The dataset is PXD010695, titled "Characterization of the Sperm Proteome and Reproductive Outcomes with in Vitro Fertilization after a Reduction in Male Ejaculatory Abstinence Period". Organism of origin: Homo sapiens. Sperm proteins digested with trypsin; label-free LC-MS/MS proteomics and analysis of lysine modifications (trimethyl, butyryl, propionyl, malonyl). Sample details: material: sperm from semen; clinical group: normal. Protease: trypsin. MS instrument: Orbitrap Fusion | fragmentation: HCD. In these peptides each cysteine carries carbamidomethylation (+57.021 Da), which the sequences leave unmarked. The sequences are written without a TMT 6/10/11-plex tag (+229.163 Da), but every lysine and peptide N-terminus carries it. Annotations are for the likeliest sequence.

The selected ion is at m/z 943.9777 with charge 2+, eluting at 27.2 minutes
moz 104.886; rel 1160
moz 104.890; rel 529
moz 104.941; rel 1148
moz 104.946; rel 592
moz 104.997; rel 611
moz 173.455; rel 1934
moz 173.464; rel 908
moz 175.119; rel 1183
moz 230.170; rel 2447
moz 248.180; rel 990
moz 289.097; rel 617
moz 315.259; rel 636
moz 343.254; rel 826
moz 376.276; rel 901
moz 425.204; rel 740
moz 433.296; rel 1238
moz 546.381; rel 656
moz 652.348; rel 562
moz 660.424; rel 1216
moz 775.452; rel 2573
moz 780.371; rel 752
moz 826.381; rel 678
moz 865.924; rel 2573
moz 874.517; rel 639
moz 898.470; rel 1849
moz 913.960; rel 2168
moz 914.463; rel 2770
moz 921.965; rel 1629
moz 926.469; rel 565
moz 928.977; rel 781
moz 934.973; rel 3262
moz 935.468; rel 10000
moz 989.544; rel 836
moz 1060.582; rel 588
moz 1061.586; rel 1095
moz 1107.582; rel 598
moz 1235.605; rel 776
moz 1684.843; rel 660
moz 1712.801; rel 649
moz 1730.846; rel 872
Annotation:
935.468  parent-NH3++
934.973  parent-H2O++
230.170  intact tag
175.119  y1
343.254  b1
1235.605  y11
780.371  y7
315.259  a1
1107.582  b8
652.348  b4
Match: IASELVNETVSACSR with a sodium ion in place of a proton (+21.982 Da) (unlocalised) (prob. 40%)
Precursor neutral mass: 1885.941 Da